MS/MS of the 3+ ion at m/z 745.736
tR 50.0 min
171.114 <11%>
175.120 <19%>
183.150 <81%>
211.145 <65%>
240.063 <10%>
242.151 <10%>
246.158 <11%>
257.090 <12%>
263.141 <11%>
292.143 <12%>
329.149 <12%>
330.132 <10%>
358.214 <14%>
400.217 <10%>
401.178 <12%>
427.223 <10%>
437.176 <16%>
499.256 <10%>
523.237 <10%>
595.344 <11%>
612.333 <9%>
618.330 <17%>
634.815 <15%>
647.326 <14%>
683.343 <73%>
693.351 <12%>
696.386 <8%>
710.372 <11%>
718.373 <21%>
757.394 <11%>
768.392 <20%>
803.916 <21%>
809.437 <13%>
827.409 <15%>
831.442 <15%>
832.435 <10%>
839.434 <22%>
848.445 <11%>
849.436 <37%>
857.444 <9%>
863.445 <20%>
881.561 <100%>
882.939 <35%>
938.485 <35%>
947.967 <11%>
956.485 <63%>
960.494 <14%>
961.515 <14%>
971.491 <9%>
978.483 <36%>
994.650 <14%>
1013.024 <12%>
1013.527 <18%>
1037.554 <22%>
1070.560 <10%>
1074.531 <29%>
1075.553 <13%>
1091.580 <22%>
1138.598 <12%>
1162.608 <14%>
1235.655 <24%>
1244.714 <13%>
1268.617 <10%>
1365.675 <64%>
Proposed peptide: IPIFSAAGLPH[Carbamidomethyl]NEIAAQIC[Carbamidomethyl]R (prob. 0.90)
Modified residues: carbamidomethylation on H11 and carbamidomethylation on C19
Monoisotopic mass: 2234.1630 Da
Backbone bonds with an ion: 14 of 19
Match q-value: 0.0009
Measured neutral mass: 2234.186 Da
Residues the ladder does not order: I1-P2, G8-L9, A16-C19
Identified fragments: 175.12 y_1 | 647.33 y_5 | 718.37 y_6 | 831.44 y_7 | 960.49 y_8 | 1074.53 y_9 | 1268.62 y_10 | 634.82 y_10^2+ | 1365.68 y_11 | 683.34 y_11^2+ | 768.39 y_13^2+ | 803.92 y_14^2+ | 839.43 y_15^2+ | 882.94 y_16^2+ | 956.49 y_17^2+ | 1013.02 y_18^2+ | 211.15 b_2 | 947.97 y_17-NH3^2+ | 183.15 a_2 | 171.11 internal-GL | 242.15 internal-QI | 292.14 internal-PH[Carbamidomethyl] | 358.21 internal-PIF | 1013.53 y_18^2+ iso1

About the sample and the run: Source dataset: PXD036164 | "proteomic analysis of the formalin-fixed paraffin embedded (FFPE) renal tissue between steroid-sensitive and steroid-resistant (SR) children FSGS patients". Organism of origin: Homo sapiens. The sample: material: kidney biopsy, formalin-fixed paraffin-embedded; clinical group: focal segmental glomerulosclerosis (children). Protease: trypsin. MS/MS on Q Exactive HF, fragmentation by HCD.